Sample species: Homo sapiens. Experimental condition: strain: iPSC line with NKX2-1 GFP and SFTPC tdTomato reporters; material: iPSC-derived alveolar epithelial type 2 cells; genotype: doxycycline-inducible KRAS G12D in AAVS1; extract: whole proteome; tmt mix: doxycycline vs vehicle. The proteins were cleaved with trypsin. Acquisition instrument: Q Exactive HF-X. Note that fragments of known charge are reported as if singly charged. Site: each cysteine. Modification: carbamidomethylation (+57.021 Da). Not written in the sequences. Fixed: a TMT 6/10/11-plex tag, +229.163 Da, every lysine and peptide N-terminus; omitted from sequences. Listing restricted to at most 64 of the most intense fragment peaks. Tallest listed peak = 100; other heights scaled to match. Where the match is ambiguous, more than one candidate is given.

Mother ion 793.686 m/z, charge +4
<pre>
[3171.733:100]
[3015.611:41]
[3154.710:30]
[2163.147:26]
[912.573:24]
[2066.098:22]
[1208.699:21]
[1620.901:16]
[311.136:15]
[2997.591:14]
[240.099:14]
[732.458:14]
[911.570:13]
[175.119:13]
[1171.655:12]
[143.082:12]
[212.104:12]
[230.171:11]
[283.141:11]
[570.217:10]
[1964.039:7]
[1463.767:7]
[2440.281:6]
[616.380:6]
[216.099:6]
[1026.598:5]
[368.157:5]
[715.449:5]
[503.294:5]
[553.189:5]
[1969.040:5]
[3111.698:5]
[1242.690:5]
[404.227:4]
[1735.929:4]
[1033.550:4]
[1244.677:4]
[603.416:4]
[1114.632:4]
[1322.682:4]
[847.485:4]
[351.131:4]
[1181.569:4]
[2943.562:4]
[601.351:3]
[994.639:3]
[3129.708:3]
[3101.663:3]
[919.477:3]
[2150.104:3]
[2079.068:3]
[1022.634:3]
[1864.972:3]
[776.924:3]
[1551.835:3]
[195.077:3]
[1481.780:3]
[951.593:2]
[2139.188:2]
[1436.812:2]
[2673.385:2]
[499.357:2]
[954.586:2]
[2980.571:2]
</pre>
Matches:
  LRPGALGGAADVEDTKEGEDEAKR | near certain
Chemical formula: C126[13C]12H230N35[15N]3O46; Calculated mass: 3170.7140 Da; Intensity explained: 39%; Cleavages seen: 13 of 23; Protein's organism: Homo sapiens
Interpreted peaks: 175.119: y(1) +R, 603.416: y(3) +AK, 732.458: y(4) +E, 847.485: y(5) +D, 1033.550: y(7) +GE, 1620.901: y(10) +TKE, 1735.929: y(11) +D, 1864.972: y(12) +E, 1964.039: y(13) +V, 2079.068: y(14) +D, 2150.104: y(15) +A, 2673.385: y(22), 499.357: b(2) +LR, 951.593: b(8), 1022.634: b(9) +A, 1208.699: b(11) +AD, 1436.812: b(13) +VE, 1551.835: b(14) +D, 2139.188: b(17) +TKE, 2440.281: b(20) +GED, 2980.571: b(23)-NH3, 994.639: a(9), 3171.733: p, 230.171: whole tag